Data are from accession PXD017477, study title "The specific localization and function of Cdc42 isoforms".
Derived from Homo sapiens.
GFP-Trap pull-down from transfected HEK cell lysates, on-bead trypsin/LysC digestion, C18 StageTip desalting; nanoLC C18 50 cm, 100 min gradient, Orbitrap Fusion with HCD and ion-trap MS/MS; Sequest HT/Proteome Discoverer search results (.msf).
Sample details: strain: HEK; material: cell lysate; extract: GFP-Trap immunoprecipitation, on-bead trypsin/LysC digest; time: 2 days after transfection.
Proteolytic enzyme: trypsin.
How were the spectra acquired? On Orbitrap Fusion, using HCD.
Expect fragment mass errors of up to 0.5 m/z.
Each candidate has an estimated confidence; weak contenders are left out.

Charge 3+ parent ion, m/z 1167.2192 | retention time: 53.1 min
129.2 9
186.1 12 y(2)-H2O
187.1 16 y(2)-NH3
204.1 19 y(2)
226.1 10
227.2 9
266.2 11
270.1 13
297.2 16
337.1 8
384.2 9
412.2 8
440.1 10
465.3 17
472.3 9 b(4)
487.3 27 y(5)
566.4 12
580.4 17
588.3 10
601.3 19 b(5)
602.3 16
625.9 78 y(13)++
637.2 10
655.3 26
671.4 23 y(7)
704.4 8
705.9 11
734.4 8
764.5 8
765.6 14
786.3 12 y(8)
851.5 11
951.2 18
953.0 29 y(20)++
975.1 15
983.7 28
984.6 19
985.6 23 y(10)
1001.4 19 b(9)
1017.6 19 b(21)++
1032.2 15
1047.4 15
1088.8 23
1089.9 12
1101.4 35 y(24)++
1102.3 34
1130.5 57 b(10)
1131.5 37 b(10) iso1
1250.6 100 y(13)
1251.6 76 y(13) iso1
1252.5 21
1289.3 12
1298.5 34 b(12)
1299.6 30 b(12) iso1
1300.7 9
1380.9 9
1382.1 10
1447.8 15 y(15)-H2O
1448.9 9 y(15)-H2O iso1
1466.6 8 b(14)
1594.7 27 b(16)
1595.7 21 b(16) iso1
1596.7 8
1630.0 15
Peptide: DRAEEPMATEPAPAGAPGDLGSQPPAAKDPSPSVQG picked at isotope +1 (strong)
Modified residues: none; Molecular formula: C147H232N42O55S; Monoisotopic mass: 3497.6369 Da; Bond coverage: 14 of 35; From protein: Clustered mitochondria protein homolog (CLUH, O75153); Residues: 1274-1309; Taxon: Homo sapiens